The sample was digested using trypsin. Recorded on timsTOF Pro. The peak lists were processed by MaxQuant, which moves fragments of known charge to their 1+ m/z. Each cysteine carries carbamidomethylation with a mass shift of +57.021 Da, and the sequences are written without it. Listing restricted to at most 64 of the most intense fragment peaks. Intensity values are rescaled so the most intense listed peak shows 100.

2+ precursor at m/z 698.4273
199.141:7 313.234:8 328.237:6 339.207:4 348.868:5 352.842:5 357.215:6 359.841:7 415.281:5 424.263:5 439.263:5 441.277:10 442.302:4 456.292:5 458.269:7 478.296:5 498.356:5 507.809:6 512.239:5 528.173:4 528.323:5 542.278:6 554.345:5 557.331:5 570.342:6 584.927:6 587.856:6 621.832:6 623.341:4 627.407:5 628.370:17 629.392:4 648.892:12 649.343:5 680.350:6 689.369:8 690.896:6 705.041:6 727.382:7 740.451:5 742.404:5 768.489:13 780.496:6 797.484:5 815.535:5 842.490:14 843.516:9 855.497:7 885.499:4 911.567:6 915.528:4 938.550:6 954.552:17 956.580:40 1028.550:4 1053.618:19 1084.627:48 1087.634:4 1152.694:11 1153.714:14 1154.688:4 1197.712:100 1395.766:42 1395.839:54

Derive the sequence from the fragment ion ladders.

Precursor m/z 698.4273 at 2+ works out to 1394.840 Da neutral mass.

For the y series, read from the C-terminus and start from water plus a proton (19.018):
y(n) 442.302: +423.284 = an unassigned stretch
y(n) 557.331: +115.029 = D
y(n) 628.370: +71.039 = A
y(n) 842.490: +214.120 = a gap that may be L/I + T (this step gives no order)
y(n) 1084.627: +242.137 = a gap that may be E + L/I, or K + N (this step gives no order)
y(n) 1197.712: +113.085 = L/I
Gap between the last y ion and the whole peptide (MH+): 198.14 = perhaps V + V

From the N-terminus, the b series, with one proton (1.007) as its origin:
b2 199.141: +198.134 = perhaps V + V
b4 441.277: +242.136 = a gap that may be E + L/I, or K + N (this step gives no order)
b5 554.345: +113.068 = L/I
b(n) 768.489: +214.144 = a gap that may be L/I + T (this step gives no order)
b(n) 954.552: +186.063 = a gap that may be W, or A + D, or E + G (this step gives no order)
b(n) 1053.618: +99.066 = V
b(n) 1152.694: +99.076 = V
Step from the final b ion to the whole peptide (MH+ - H2O): 225.14 = a gap that may be K + P (this step gives no order)

The complement of y 1084.627 lies 129.05 from b 441.277: E

Result: [198.134 Da]LEL[214.144 Da]ADVV[225.14 Da], incomplete where a mass is shown. Leu and Ile weigh the same, so both are written L.

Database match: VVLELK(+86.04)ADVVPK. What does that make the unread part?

198.134 Da is VV, whose residues add up to 198.137.
214.144 Da is K(+86.04), whose residues add up to 214.132.
225.14 Da is PK, whose residues add up to 225.148.
The peptide's calculated mass is 1394.838 Da.

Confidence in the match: 90%
Peak annotations:
ion	m/z
b2	199.141
b4	441.277
y4	442.302
y8^2	478.296
b5	554.345
y5	557.331
y6	628.370
y11^2	648.892
b6	768.489
y7	842.490
y8-17	938.550
b8	954.552
b9	1053.618
y9	1084.627
b10	1152.694
y10	1197.712
precursor	1395.839